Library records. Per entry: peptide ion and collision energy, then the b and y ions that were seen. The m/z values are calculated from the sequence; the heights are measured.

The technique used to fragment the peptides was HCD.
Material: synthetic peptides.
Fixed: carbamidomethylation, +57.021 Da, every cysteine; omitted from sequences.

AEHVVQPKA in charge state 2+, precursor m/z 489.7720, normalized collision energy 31
- 201.0870: 162 b2
- 315.2027: 854 y3
- 338.1459: 779 b3
- 389.7321: 1000 y7^2
- 437.2143: 641 b4
- 536.2827: 356 b5
- 542.3297: 369 y5
- 641.3981: 352 y6
- 664.3413: 622 b6

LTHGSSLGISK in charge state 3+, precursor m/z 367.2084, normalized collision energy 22
- 147.1128: 156 y1
- 174.1181: 28 y3^2
- 202.6288: 62 y4^2
- 234.1448: 335 y2
- 259.1708: 42 y5^2
- 347.2289: 66 y3
- 377.1981: 39 b8^2
- 404.2504: 1000 y4
- 443.2431: 56 y9^2
- 493.7669: 370 y10^2
- 496.2514: 37 b5
- 517.3344: 73 y5
- 583.2834: 425 b6
- 696.3675: 41 b7
- 748.4199: 39 y8
- 753.3890: 87 b8

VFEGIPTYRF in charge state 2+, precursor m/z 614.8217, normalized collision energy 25
- 166.0863: 19 y1
- 247.1441: 175 b2
- 322.1874: 7 y2
- 342.1792: 29 y5^2
- 376.1867: 49 b3
- 398.7213: 2 y6^2
- 433.2082: 148 b4
- 485.2507: 7 y3
- 491.7533: 4 y8^2
- 532.2822: 4 b9^2
- 546.2922: 114 b5
- 565.2875: 18 y9^2
- 586.2984: 14 y4
- 643.3450: 2 b6
- 683.3511: 1000 y5
- 796.4352: 31 y6
- 853.4567: 166 y7
- 982.4993: 251 y8
- 1063.5571: 2 b9
- 1129.5676: 23 y9

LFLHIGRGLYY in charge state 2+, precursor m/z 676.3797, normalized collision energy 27
- 182.0812: 143 y1
- 261.1598: 478 b2
- 345.1445: 291 y2
- 374.2438: 101 b3
- 419.2583: 30 b7^2
- 447.7690: 71 b8^2
- 489.7614: 968 y8^2
- 504.3111: 441 b9^2
- 511.3027: 417 b4
- 546.3035: 797 y9^2
- 585.8428: 1000 b10^2
- 619.8376: 283 y10^2
- 624.3868: 323 b5
- 671.3511: 39 y5
- 681.4083: 16 b6
- 728.3726: 953 y6
- 837.5094: 51 b7
- 841.4567: 727 y7
- 894.5308: 37 b8
- 978.5156: 624 y8
- 1007.6149: 286 b9
- 1091.5996: 275 y9
- 1170.6782: 85 b10
- 1238.6681: 15 y10

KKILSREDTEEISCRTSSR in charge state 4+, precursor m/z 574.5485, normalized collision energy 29
- 129.1022: 357 b2^2
- 175.1190: 57 y1
- 242.1863: 11 b4^2
- 257.1972: 59 b2
- 262.1510: 10 y2
- 370.2813: 25 b3
- 427.2009: 12 y7^2
- 450.2307: 13 y4
- 483.3653: 10 b4
- 483.7429: 76 y8^2
- 485.7876: 37 b8^2
- 548.2642: 54 y9^2
- 600.8328: 13 b10^2
- 604.9429: 75 y15^3
- 612.7855: 12 y10^2
- 642.6376: 264 y16^3
- 663.3093: 132 y11^2
- 665.3541: 41 b11^2
- 680.3323: 1000 y17^3
- 707.6917: 11 b18^3
- 723.0306: 877 y18^3
- 766.3624: 12 y6
- 785.3441: 12 y13^2

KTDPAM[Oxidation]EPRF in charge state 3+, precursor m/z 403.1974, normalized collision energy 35
- 161.5973: 5 y2^2
- 166.0863: 127 y1
- 173.0921: 6 b3^2
- 210.1237: 69 y3^2
- 221.6185: 5 b4^2
- 230.1499: 39 b2
- 257.1370: 21 b5^2
- 322.1874: 60 y2
- 330.6547: 22 b6^2
- 345.1768: 414 b3
- 348.1627: 23 y5^2
- 419.2401: 1000 y3
- 432.2076: 12 y7^2
- 442.2296: 278 b4
- 513.2667: 395 b5
- 548.2827: 168 y4
- 660.3021: 21 b6
- 695.3181: 138 y5
- 766.3552: 9 y6